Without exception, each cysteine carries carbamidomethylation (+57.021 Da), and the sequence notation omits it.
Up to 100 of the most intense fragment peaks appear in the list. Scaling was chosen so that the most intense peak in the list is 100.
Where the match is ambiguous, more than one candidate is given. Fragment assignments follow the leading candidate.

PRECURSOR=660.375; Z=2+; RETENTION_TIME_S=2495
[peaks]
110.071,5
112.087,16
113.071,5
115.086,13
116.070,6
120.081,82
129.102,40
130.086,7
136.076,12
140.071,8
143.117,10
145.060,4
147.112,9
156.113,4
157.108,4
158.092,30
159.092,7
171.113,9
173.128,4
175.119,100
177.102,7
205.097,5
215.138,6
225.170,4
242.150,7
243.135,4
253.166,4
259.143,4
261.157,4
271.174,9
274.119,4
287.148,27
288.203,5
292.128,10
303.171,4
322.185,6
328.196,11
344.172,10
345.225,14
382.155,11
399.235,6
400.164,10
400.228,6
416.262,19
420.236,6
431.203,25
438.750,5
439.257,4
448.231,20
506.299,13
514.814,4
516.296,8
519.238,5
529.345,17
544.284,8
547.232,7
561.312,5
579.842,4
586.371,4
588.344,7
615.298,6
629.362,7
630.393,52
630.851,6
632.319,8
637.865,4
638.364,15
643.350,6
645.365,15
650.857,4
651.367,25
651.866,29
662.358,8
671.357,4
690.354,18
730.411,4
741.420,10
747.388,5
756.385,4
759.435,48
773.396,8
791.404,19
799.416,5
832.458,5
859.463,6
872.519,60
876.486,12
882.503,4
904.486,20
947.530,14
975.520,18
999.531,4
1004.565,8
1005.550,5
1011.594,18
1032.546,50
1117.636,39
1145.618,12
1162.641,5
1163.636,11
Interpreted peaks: y(1) = 175.119; y(2) = 288.203; y(3) = 345.225; y(4) = 416.262; y(5) = 529.345; y(6) = 630.393; y(7) = 759.435; y(8) = 872.519; y(9)++ = 514.814; y(10)++ = 588.344; b(2) = 145.060; b(3) = 292.128; b(4) = 448.231; b(5) = 561.312; b(6) = 690.354; b(7) = 791.404; b(8) = 904.486; b(9) = 975.520; b(10) = 1032.546; b(11) = 1145.618; y(1)-H2O = 157.108; y(1)-NH3 = 158.092; y(2)-NH3 = 271.174; y(3)-NH3 = 328.196; y(4)-NH3 = 399.235; y(7)-H2O = 741.420; y(9)-NH3 = 1011.594; y(9)-NH3++ = 506.299; b(3)-H2O = 274.119; b(4)-NH3 = 431.203; b(5)-NH3 = 544.284; b(7)-H2O = 773.396; a(4) = 420.236; a(6) = 662.358; a(9) = 947.530; a(11) = 1117.636; p-H2O++ = 651.367; p-NH3++ = 651.866; int GL-CO = 143.117; int GL = 171.113; int GF-CO = 177.102; int GF = 205.097; int TL = 215.138; int LAG = 242.150; int LE = 243.135; imm(R-NH3) = 112.087; imm(F) = 120.081
Match: SGFRLETLAGLR
Est. probability: 0.99
PTMs: none
Monoisotopic mass: 1318.7357 Da
Cleavages seen: 10 of 11
Residues the ladder does not order: S1-G2

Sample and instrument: Conditions of this sample: run type: standard. Fragmentation type: HCD. Sample: chemically synthesised peptides.